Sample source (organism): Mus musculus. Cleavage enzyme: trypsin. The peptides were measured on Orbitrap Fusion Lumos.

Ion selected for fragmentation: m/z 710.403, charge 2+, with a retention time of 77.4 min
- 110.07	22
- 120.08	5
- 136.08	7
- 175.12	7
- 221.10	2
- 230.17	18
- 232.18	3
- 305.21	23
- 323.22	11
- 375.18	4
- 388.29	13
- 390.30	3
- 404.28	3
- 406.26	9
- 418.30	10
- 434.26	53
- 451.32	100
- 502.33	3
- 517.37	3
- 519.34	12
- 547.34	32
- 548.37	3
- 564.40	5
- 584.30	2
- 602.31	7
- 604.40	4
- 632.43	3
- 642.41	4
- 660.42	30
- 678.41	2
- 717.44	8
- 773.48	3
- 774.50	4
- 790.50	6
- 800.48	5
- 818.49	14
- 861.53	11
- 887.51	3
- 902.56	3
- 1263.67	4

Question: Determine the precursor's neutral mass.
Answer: Multiplying (m/z − 1.00728) by 2 gives a neutral mass of 1418.791 Da.

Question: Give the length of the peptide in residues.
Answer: 7 residues in total.

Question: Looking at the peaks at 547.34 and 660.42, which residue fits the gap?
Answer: The gap is 113.08, which matches leucine or isoleucine (L/I), residue mass 113.08.

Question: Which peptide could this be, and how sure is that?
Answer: [TMTpro]-EILGTC[Trioxidation]K[TMTpro]
Certainty: fairly high, 90%

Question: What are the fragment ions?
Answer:
* 451.32 = y1
* 602.31 = y2
* 434.26 = b1
* 547.34 = b2
* 660.42 = b3
* 717.44 = b4
* 818.49 = b5
* 584.30 = y2-H2O
* 642.41 = b3-H2O
* 800.48 = b5-H2O
* 406.26 = a1
* 519.34 = a2
* 632.43 = a3
* 790.50 = a5
* 305.21 = whole tag

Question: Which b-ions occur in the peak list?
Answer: b1, b2, b3, b4 and b5.